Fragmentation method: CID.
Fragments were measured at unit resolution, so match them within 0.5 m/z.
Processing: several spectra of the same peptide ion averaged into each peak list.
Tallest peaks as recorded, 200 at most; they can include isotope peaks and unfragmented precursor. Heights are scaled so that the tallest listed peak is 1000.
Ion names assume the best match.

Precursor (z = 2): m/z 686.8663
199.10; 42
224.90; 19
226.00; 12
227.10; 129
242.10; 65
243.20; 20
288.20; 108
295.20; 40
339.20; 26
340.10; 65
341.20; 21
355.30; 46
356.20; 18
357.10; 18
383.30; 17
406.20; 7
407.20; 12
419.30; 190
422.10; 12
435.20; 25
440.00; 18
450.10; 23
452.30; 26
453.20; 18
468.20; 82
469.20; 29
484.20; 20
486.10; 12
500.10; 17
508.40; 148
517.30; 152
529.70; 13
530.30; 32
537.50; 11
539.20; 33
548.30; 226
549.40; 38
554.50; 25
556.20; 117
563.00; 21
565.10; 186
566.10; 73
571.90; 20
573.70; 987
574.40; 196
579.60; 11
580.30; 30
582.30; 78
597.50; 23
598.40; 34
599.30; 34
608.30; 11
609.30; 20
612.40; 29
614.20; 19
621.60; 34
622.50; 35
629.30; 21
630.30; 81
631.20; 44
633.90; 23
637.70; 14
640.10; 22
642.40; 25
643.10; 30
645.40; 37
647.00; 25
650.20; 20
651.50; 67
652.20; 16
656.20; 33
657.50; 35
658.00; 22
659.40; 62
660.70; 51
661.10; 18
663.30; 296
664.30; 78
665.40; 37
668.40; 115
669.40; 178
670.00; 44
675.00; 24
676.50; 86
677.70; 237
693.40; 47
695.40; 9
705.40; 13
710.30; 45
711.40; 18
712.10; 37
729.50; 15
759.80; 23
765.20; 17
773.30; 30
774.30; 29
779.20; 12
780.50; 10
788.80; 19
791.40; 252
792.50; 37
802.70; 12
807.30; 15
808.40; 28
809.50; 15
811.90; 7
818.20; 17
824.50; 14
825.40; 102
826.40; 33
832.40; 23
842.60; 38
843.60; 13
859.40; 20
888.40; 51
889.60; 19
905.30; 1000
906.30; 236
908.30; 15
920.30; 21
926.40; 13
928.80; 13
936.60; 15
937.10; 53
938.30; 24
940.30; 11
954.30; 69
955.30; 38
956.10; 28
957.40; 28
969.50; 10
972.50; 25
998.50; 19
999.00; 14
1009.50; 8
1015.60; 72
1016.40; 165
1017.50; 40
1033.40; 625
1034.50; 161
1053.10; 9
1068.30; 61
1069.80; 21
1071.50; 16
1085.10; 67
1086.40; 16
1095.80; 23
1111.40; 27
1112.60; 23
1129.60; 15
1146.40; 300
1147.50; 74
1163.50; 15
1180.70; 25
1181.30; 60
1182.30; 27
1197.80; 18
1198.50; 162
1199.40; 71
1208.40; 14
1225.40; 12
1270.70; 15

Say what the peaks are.
199.10: a2+; 227.10: b2+; 288.20: y2+; 340.10: b3+; 419.30: y3+; 468.20: b4+; 469.20: b4+ 13C; 508.40: y8-H2O++; 517.30: y8++; 530.30: y4-H2O+; 548.30: y4+; 549.40: y4+ 13C; 573.70: y9++; 582.30: b5+; 630.30: y10++; 663.30: y5+; 664.30: y5+ 13C; 677.70: parent-H2O++; 693.40: b6-NH3+; 710.30: b6+; 711.40: b6+ 13C; 773.30: y6-H2O+; 791.40: y6+; 792.50: y6+ 13C; 808.40: b7-NH3+; 809.50: b7-NH3+ 13C; 825.40: b7+; 826.40: b7+ 13C; 905.30: y7+; 906.30: y7+ 13C; 954.30: b8+; 955.30: b8+ 13C; 1016.40: y8-NH3+; 1017.50: y8-NH3+ 13C; 1033.40: y8+; 1034.50: y8+ 13C; 1146.40: y9+; 1147.50: y9+ 13C; 1198.50: b10+; 1199.40: b10+ 13C

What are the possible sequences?
LLIQNQDEMIR - high, 99%